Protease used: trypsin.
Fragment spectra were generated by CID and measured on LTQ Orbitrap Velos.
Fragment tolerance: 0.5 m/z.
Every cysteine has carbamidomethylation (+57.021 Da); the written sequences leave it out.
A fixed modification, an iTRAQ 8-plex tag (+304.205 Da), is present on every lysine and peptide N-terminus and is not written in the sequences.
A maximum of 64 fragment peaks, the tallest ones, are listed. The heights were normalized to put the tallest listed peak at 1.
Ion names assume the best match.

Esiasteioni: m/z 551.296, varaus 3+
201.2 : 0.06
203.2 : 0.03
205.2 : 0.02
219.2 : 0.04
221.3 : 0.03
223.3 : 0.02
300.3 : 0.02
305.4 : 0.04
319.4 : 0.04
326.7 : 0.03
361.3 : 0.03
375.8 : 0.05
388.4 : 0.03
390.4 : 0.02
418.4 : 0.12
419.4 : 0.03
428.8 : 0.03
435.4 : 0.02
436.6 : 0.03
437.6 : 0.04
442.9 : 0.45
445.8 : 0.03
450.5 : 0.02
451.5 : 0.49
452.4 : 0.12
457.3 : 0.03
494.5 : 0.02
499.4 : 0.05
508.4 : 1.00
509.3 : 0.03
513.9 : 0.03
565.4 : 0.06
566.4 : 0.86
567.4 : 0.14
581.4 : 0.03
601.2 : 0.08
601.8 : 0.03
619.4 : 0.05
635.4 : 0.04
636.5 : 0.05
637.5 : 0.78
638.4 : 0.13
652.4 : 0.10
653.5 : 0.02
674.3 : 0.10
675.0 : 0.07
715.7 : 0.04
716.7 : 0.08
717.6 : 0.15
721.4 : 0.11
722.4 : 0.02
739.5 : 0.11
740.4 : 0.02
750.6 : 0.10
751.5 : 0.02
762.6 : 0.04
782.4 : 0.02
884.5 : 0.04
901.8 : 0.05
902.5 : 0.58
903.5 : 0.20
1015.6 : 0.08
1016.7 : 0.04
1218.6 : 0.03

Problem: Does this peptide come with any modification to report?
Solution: Yes, modified as follows: oxidation on M1.

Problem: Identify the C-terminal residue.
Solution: Lysine, i.e. K.

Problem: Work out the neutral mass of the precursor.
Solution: M = (m/z − 1.00728) × 3 = 1650.866 Da.

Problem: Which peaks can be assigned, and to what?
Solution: y3++ (319.4), b4-H2O++ (361.3), y4++ (375.8), b5-H2O++ (442.9), y1+ (451.5), y5++ (457.3), b6-H2O++ (499.4), b6++ (508.4), y2+ (566.4), y2+ 13C (567.4), b2+ (581.4), y3-H2O+ (619.4), y3+ (637.5), y3+ 13C (638.4), b3+ (652.4), b3+ 13C (653.5), b4-H2O+ (721.4), b4-H2O+ 13C (722.4), b4+ (739.5), b4+ 13C (740.4), y4+ (750.6), y4+ 13C (751.5), b5-H2O+ (884.5), b5+ (902.5), b5+ 13C (903.5), b6+ (1015.6), b6+ 13C (1016.7)

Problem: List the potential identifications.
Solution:
- M(+15.99)EASYLADK | firm

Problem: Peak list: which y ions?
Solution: y1, y2, y3, y4 and y5.

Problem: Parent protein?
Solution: GRIP and coiled-coil domain-containing protein 1 (Gcc1, A6IEA5, Rattus norvegicus), residues 182 to 190.

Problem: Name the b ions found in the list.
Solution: b2, b3, b4, b5 and b6.

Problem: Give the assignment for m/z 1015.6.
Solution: What appears at m/z 1015.6 is b6+, namely the first 6 residues (MEASYL), charge 1+.